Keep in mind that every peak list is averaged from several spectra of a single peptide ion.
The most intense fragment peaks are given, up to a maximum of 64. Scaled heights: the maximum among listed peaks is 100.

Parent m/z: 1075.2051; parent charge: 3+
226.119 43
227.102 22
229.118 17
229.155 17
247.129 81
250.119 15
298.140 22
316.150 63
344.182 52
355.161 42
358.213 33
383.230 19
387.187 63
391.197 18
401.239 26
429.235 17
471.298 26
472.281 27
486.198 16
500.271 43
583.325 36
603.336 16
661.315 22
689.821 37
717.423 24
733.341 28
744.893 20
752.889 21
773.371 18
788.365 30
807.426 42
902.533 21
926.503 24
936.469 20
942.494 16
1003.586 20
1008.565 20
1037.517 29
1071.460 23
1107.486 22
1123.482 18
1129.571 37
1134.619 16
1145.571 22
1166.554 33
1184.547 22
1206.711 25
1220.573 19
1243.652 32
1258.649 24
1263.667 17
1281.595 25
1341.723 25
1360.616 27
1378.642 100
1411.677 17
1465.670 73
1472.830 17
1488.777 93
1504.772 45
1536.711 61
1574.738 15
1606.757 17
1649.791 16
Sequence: LSDIAPTMLSLM[Oxidation]GM[Oxidation]EIPQEMTGKPLFIVE (prob. 0.65) or LSDIAPTM[Oxidation]LSLM[Oxidation]GMEIPQEMTGKPLFIVE (prob. 0.10) or LSDIAPTM[Oxidation]LSLMGM[Oxidation]EIPQEMTGKPLFIVE (prob. 0.10)
Protein's organism: Escherichia coli
Assignments (first sequence): 229.118 -> y2-H2O, 247.129 -> y2, 298.140 -> b3-H2O, 316.150 -> b3, 355.161 -> int(PQE), 358.213 -> int(PLF), 383.230 -> int(IAPT), 387.187 -> int(SDIA), 401.239 -> a4, 429.235 -> b4, 471.298 -> int(PLFI), 472.281 -> a5, 486.198 -> int(PQEM), 500.271 -> b5, 717.423 -> y6, 744.893 -> y13^2+, 902.533 -> y8, 942.494 -> b9, 1003.586 -> y9, 1037.517 -> y28^3+, 1134.619 -> y10, 1263.667 -> y11, 1488.777 -> y13

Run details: Species: Escherichia coli. MS/MS fragmentation: HCD.